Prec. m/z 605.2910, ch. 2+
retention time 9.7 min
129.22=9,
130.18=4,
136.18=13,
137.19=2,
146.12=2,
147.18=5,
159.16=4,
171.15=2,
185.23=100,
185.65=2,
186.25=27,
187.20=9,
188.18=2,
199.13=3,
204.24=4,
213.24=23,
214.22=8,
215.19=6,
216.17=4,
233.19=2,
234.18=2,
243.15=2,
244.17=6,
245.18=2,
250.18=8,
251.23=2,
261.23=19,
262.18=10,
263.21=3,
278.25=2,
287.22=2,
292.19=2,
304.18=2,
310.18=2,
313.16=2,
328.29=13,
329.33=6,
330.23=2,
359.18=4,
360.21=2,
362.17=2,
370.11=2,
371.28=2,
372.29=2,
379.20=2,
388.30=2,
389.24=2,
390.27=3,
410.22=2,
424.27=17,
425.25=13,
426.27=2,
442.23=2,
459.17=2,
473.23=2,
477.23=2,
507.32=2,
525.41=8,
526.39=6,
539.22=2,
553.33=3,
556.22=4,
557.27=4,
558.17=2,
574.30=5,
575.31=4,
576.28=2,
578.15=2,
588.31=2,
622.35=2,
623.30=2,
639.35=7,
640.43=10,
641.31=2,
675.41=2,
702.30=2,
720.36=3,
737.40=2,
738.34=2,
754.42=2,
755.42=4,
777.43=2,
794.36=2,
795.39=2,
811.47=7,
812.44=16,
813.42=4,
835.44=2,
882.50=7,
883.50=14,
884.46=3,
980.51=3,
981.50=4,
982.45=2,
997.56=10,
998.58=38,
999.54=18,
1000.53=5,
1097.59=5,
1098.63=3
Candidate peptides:
1. LVDAGDNTYGGK: 0.99
Chemical formula: C51H80N14O20
Theoretical neutral mass: 1208.5673 Da
Mass error: +0.1 ppm
Intensity explained: 42%
Backbone bonds with an ion: 10 of 11
Precursor neutral mass: 1208.567 Da
Peak assignments:
147.18	y1
204.24	y2
261.23	y3
424.27	y4
525.41	y5
639.35	y6
754.42	y7
811.47	y8
882.50	y9
997.56	y10
213.24	b2
328.29	b3
129.22	y1-H2O
244.17	y3-NH3
622.35	y6-NH3
980.51	y10-NH3
553.33	b6-H2O
185.23	a2
136.18	imm. Y

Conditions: Taxonomy: Apis mellifera. The sample: material: hemocytes; extract: cell-surface tryptic shaving peptides. Peptides were produced with trypsin as the protease. Note that the data were acquired on Orbitrap Exploris 240 with HCD fragmentation. The fragment scans are low resolution (about ±0.5 m/z).